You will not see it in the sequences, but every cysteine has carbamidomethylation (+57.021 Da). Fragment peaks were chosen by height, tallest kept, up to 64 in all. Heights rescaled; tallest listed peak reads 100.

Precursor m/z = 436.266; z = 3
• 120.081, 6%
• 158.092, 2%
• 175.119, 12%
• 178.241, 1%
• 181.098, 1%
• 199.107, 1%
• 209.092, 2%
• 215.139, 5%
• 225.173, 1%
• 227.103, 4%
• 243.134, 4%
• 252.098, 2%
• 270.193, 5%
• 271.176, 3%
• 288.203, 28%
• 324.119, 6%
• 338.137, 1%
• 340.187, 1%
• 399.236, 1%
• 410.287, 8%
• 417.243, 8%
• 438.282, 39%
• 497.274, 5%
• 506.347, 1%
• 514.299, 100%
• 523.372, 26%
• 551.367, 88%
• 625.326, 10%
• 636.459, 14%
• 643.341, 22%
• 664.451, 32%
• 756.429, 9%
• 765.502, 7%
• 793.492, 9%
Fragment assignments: 175.119 -> y1+ +R | 288.203 -> y2+ +L | 417.243 -> y3+ +E | 514.299 -> y4+ +P | 643.341 -> y5+ +E | 756.429 -> y6+ +L | 270.193 -> b2+ +RL | 438.282 -> b4+ +PA | 551.367 -> b5+ +L | 664.451 -> b6+ +L | 793.492 -> b7+ +E | 158.092 -> y1-NH3+ | 271.176 -> y2-NH3+ | 399.236 -> y3-H2O+ | 497.274 -> y4-NH3+ | 625.326 -> y5-H2O+ | 410.287 -> a4+ | 523.372 -> a5+ | 636.459 -> a6+ | 765.502 -> a7+ | 199.107 -> int EP-CO | 209.092 -> int EP-H2O | 215.139 -> int LE-CO | 227.103 -> int EP | 243.134 -> int LE | 340.187 -> int LEP
Match: RLPALLEPELR [0.99]
Intensity explained: 96%
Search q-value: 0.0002
From protein: Uncharacterized protein LOC113506598 (LOC113506598, A0A7E5WYH3)

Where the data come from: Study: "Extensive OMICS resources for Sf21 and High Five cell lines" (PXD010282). Species in the dataset: Spodoptera frugiperda and Trichoplusia ni. Experimental condition: strain: High Five; material: cells; extract: tryptic peptides, high pH reversed-phase prefractionated; method: MaxQuant Andromeda peak list, HCD FTMS. Digestion was done with trypsin. These are deconvoluted peaks, so an ion of higher charge, the precursor included, can appear at its 1+ m/z.